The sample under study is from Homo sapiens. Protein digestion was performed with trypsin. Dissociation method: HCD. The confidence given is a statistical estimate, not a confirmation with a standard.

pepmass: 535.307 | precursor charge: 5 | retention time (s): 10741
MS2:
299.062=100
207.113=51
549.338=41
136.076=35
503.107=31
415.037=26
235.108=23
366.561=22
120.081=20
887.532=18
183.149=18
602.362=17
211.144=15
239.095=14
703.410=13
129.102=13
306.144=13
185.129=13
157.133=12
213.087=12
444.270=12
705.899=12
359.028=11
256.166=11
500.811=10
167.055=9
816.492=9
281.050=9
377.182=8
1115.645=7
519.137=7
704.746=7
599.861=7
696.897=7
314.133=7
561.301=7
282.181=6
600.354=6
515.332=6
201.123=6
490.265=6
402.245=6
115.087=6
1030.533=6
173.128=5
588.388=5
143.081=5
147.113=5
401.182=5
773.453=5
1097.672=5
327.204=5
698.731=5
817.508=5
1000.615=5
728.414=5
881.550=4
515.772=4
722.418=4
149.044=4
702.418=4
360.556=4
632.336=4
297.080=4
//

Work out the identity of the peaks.
147.113 = y1, 588.388 = y5, 703.410 = y6, 816.492 = y7, 887.532 = y8, 444.270 = y8^2, 1000.615 = y9, 500.811 = y9^2, 1097.672 = y10, 549.338 = y10^2, 366.561 = y10^3, 599.861 = y11^2, 705.899 = y13^2, 600.354 = y16^3, 704.746 = y19^3, 728.414 = y20^3, 235.108 = b2, 306.144 = b3, 377.182 = b4, 490.265 = b5, 561.301 = b6, 632.336 = b7, 1115.645 = b11, 129.102 = y1-H2O, 696.897 = y13-H2O^2, 207.113 = a2, 115.087 = int(AA-CO), 143.081 = int(AA), 157.133 = int(AL-CO), 183.149 = int(PL-CO), 185.129 = int(AL), 211.144 = int(PL), 213.087 = int(PD), 256.166 = int(AAL), 282.181 = int(PLA), 314.133 = int(PDT), 327.204 = int(AALA), 120.081 = imm F, 136.076 = imm Y

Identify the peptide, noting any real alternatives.
AYAALAALEKLFPDTPLALDANKKK
Estimated confidence: 99%
Not ruled out: none in contention

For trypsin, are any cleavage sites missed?
The peptide has 3, after K10, K23 and K24.